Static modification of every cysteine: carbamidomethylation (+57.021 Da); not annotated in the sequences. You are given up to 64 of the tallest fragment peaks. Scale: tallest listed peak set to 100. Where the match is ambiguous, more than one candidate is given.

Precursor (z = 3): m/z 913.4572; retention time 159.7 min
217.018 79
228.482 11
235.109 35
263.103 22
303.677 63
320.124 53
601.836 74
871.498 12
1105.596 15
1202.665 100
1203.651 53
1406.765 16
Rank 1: DFGFFLEALEYGFPPHGGLALGLDR, very likely, 90%
Modifications: none; Calculated mass: 2737.3540 Da; Matched intensity: 59%; From protein: Aspartate--tRNA(Asp/Asn) ligase (aspS1, Q8DSG3); Organism: Streptococcus mutans; Precursor neutral mass: 2737.350 Da; Residues whose order the peaks leave open: D1-F2, F4-Y11, G12-F13, P14-H16, G17-R25
Assignments: 235.11 a2 | 263.10 b2 | 320.12 b3 | 601.84 y12++ | 871.50 y9 | 1202.67 y12 | 1406.77 y14

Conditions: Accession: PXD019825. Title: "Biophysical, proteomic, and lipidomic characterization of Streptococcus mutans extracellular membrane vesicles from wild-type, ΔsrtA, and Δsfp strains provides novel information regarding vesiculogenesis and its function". Taxon: Streptococcus mutans serotype C. Sample details: material: cytoplasmic membrane; medium: Terleckyj defined medium; genotype: wild type. Digest: trypsin. Instrument of acquisition: Q Exactive HF.